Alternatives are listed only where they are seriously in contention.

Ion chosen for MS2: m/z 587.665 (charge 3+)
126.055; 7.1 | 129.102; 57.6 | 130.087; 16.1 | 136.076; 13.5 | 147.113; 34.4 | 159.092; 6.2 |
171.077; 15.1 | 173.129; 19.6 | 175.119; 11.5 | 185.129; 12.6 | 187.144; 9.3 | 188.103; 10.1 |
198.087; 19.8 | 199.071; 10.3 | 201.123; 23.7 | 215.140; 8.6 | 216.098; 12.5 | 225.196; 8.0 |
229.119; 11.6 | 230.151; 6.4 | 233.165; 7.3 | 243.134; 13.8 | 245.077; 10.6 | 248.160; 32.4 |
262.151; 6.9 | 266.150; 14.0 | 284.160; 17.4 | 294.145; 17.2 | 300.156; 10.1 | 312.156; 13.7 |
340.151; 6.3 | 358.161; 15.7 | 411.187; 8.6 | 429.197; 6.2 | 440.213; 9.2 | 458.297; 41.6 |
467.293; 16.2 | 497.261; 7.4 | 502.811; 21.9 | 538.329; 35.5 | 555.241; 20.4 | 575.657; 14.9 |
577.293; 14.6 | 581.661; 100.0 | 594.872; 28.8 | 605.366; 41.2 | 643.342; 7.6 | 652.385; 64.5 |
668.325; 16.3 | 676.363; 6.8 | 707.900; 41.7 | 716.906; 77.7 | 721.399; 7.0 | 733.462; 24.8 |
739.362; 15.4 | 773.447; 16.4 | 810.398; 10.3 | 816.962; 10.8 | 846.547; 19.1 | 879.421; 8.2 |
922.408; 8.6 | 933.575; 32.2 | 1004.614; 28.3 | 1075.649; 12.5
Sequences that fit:
1. QSIEDLAASLKFPLTK - 99%
Modifications: none; Chemical formula: C80H133N19O25; Backbone bonds with an ion: 14 of 15; Species: Drosophila melanogaster; Measured neutral mass: 1759.973 Da; Order taken from the database: P13-L14
Explained peaks: 581.661 is parent-H2O^3, 716.906 is y13^2, 652.385 is y12^2, 129.102 is y1-H2O, 707.900 is y13-H2O^2, 458.297 is y4, 605.366 is y5, 538.329 is y10^2, 147.113 is y1, 248.160 is y2, 933.575 is y8, 594.872 is y11^2, 1004.614 is y9, 733.462 is y6, 201.123 is SI internal, 502.811 is y9^2, 555.241 is b5-H2O, 198.087 is b2-H2O, 173.129 is SI-CO internal, 846.547 is y7, 773.447 is y14^2, 668.325 is b6-H2O, 467.293 is y8^2, 130.087 is y1-NH3, 358.161 is IED internal, 739.362 is b7-H2O, 243.134 is IE internal, 312.156 is b3-NH3, 185.129 is LA internal, 1075.649 is y10, 216.098 is b2, 229.119 is DL internal, 816.962 is y15^2, 245.077 is ED internal, 199.071 is b2-NH3, 810.398 is b8-H2O, 300.156 is DLA internal, 188.103 is a2, 187.144 is LT-CO internal, 440.213 is b4-H2O, 215.140 is LT internal, 643.342 is b12-H2O^2, 230.151 is y2-H2O, 340.151 is IED-H2O internal, 429.197 is EDLA internal

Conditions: The material is from Drosophila melanogaster. The protease here was trypsin. Recorded with HCD fragmentation (instrument: Q Exactive Plus).